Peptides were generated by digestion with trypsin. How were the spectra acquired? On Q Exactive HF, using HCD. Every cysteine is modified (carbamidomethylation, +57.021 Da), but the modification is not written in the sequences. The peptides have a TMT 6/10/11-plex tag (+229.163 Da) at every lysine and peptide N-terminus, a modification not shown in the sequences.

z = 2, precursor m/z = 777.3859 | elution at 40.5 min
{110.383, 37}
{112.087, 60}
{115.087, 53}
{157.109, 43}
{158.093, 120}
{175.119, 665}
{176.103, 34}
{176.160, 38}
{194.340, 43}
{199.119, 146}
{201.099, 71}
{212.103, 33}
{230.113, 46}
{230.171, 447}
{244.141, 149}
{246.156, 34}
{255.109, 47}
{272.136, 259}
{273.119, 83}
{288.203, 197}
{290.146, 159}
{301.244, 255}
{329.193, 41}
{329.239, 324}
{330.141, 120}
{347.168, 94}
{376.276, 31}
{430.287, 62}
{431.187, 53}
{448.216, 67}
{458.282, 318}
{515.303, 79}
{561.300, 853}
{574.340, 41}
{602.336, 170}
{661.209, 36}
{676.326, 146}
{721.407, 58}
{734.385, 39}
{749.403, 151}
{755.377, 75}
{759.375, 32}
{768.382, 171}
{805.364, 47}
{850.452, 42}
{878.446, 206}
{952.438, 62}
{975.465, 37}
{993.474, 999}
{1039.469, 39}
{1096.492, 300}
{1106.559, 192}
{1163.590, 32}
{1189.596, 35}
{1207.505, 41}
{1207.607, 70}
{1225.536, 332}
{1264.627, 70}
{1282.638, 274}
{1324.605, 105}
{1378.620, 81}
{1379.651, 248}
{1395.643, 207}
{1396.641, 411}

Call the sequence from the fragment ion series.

The precursor ion at m/z 777.3859 carries charge 2+, so its neutral mass is 1552.757 Da.

y fragments, read from the C-terminus, starting with one water and one proton (19.018):
y1 175.119: +156.101 = R
y2 290.146: +115.027 = a mass that would fit D
y3 347.168: +57.022 = G
y4 448.216: +101.048 = T
y5 561.300: +113.084 = L/I
y6 676.326: +115.026 = D
y7 805.364: +129.038 = E
y8 952.438: +147.074 = F
y9 1039.469: +87.031 = S
y10 1096.492: +57.023 = G
y11 1225.536: +129.044 = E
From the last y ion to the intact peptide (MH+): 328.23 = V with the terminal +229.16

Reading the b ions from the N-terminus, with a proton (1.007) as the start:
b1 329.239: +328.232 = V with the terminal +229.16
b2 458.282: +129.043 = E
b3 515.303: +57.021 = G
b4 602.336: +87.033 = S
b5 749.403: +147.067 = F
b6 878.446: +129.043 = E
b7 993.474: +115.028 = D
b8 1106.559: +113.085 = L/I
b9 1207.607: +101.048 = T
b10 1264.627: +57.020 = G
b11 1379.651: +115.024 = a mass that would fit D
From the last b ion up to MH+ less water: 156.10 = R

Sequence with mass gaps: VEGSFEDLTG{115.024}R. I and L are not distinguished.

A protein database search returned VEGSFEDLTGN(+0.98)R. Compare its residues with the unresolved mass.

Gap 115.024 -> N(+0.98) (115.027)
Its calculated mass is 1552.757 Da, and the precursor gives 1552.757.

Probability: 0.99
Peak annotations: {"993.47": "b(7)", "561.30": "y(5)", "175.12": "y(1)", "230.17": "cleaved tag", "1225.54": "y(11)", "329.24": "b(1)", "458.28": "b(2)", "1096.49": "y(10)", "272.14": "y(2)-H2O", "301.24": "a(1)", "1379.65": "b(11)", "878.45": "b(6)", "1106.56": "b(8)", "768.38": "precursor-H2O^2+", "602.34": "b(4)", "290.15": "y(2)", "749.40": "b(5)", "676.33": "y(6)", "330.14": "y(3)-NH3", "158.09": "y(1)-NH3", "347.17": "y(3)", "273.12": "y(2)-NH3", "515.30": "b(3)", "1207.61": "b(9)", "1264.63": "b(10)", "448.22": "y(4)", "430.29": "a(2)", "952.44": "y(8)", "112.09": "immonium R-NH3", "721.41": "a(5)", "431.19": "y(4)-NH3", "805.36": "y(7)", "157.11": "y(1)-H2O", "850.45": "a(6)", "574.34": "a(4)", "1039.47": "y(9)", "975.47": "b(7)-H2O", "1189.60": "b(9)-H2O"}